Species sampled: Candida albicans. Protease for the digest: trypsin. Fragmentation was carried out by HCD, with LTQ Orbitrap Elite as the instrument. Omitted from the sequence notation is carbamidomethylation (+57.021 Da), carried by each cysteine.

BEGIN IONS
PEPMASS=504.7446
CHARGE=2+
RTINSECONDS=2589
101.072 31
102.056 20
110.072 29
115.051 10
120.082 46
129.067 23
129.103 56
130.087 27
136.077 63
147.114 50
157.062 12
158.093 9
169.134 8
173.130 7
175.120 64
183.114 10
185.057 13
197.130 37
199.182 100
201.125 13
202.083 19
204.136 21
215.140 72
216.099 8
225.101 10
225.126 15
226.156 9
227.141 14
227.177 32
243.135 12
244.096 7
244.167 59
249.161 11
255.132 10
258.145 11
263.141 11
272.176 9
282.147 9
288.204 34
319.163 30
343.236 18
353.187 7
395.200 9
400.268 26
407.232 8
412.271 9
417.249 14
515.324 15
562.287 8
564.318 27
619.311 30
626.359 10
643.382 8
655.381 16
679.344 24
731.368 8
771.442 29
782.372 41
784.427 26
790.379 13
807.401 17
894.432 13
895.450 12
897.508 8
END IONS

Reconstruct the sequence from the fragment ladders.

From precursor m/z 504.7446 and charge 2+, the neutral mass comes to 1007.475 Da.

The y-ion series, read from the C-terminus, with a start of 19.018 (water plus a proton):
y1 175.120: +156.102 = R
y2 288.204: +113.084 = L/I
y3 417.249: +129.045 = E
y4 564.318: +147.069 = F
y5 679.344: +115.026 = D
y6 807.401: +128.057 = Q
Intact peptide (MH+) less the final y ion: 201.08 = possibly N + S (order not shown)

So far the sequence reads [gap 201.08]QDFELR, with masses in place of the unread parts. Leu and Ile weigh the same, so both are written L.

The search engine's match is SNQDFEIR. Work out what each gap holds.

SN weighs 201.075, for the gap of 201.08.
The whole peptide comes to 1007.467 Da, against 1007.475 measured.

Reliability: 0.99
Interpreted peaks:
101.072,immonium Q
102.056,immonium E
120.082,immonium F
158.093,y1-NH3
175.120,y1
185.057,b2-NH3
202.083,b2
288.204,y2
395.200,y6-H2O++
417.249,y3
564.318,y4
679.344,y5
790.379,y6-NH3
807.401,y6